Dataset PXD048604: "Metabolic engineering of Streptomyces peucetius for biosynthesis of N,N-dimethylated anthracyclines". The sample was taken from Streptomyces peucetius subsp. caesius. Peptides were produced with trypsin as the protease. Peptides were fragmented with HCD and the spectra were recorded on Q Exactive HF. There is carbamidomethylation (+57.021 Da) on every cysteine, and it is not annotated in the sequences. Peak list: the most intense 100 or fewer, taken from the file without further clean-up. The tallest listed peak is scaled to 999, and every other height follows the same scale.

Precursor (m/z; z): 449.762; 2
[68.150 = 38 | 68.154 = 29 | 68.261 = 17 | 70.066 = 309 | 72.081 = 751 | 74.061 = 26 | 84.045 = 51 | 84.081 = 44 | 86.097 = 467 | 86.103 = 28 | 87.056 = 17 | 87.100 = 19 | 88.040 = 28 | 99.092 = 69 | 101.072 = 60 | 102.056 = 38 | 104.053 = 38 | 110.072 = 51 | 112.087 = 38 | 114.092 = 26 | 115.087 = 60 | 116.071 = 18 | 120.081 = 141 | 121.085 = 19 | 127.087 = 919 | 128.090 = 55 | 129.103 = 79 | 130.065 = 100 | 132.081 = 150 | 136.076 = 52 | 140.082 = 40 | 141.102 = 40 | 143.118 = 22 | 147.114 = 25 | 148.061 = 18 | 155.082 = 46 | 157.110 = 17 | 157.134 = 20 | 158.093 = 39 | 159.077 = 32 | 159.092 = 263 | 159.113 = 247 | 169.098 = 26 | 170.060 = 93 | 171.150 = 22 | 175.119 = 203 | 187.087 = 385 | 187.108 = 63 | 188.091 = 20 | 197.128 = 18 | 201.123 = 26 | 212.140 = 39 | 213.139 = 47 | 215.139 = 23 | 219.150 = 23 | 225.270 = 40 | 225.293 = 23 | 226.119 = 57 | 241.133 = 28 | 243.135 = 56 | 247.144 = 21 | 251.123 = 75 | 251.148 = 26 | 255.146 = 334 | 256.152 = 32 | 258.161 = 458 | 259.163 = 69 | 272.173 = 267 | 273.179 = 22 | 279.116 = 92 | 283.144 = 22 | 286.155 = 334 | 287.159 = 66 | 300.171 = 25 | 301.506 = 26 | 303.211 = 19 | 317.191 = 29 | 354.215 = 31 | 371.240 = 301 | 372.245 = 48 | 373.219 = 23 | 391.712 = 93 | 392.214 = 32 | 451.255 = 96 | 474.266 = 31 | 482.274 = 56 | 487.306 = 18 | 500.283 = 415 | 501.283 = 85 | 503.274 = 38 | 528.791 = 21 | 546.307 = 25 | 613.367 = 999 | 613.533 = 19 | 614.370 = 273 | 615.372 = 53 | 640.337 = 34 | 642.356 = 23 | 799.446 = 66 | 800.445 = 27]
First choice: VWLEVPR (prob. 99%)
PTMs: none
Calculated mass: 897.5072 Da
Cleavages seen: 6 of 6
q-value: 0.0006
Residues whose order the peaks leave open: none
Peak identities: 70.066 imm P, 72.081 imm V, 84.045 imm E-H2O, 86.097 imm L/I, 87.100 imm L/I 13C, 102.056 imm E, 112.087 imm R-NH3, 157.110 y1-H2O+, 158.093 y1-NH3+, 159.092 imm W, 175.119 y1+, 197.128 VP internal, 215.139 LE-CO internal, 243.135 LE internal, 255.146 y2-NH3+, 256.152 y2-NH3+ 13C, 258.161 a2+, 259.163 a2+ 13C, 272.173 y2+, 273.179 y2+ 13C, 286.155 b2+, 287.159 b2+ 13C, 300.171 WL internal, 354.215 y3-NH3+, 371.240 y3+, 372.245 y3+ 13C, 391.712 y6-NH3++, 392.214 y6-NH3++ 13C, 482.274 y4-H2O+, 500.283 y4+, 501.283 y4+ 13C, 613.367 y5+, 614.370 y5+ 13C, 615.372 y5+ 13C2, 799.446 y6+, 800.445 y6+ 13C